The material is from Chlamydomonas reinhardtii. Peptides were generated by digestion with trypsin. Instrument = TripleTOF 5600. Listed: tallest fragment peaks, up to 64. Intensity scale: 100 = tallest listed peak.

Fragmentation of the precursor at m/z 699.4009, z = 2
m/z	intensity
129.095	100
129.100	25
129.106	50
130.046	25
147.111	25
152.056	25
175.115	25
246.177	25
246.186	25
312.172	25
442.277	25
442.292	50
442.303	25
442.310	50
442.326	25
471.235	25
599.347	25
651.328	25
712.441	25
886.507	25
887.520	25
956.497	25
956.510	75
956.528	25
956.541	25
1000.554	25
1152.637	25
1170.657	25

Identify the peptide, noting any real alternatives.
#1 KVGLNSIEDPVVK, probability 0.99

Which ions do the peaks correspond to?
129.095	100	unknown
129.100	25	unknown
129.106	50	unknown
130.046	25	unknown
147.111	25	y1
152.056	25	unknown
175.115	25	unknown
246.177	25	y2
246.186	25	unknown
312.172	25	unknown
442.277	25	unknown
442.292	50	unknown
442.303	25	y4
442.310	50	unknown
442.326	25	unknown
471.235	25	unknown
599.347	25	b6
651.328	25	unknown
712.441	25	b7
886.507	25	unknown
887.520	25	unknown
956.497	25	unknown
956.510	75	b9
956.528	25	unknown
956.541	25	unknown
1000.554	25	unknown
1152.637	25	b11
1170.657	25	y11

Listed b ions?
b6, b7, b9 and b11.

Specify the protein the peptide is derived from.
Photosystem II protein PSBR, chloroplastic (PSBR, A0A2K3DMP5), residues 38 to 50.

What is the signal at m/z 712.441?
The signal at m/z 712.441 is annotated b7: the first 7 residues (KVGLNSI), charge 1+.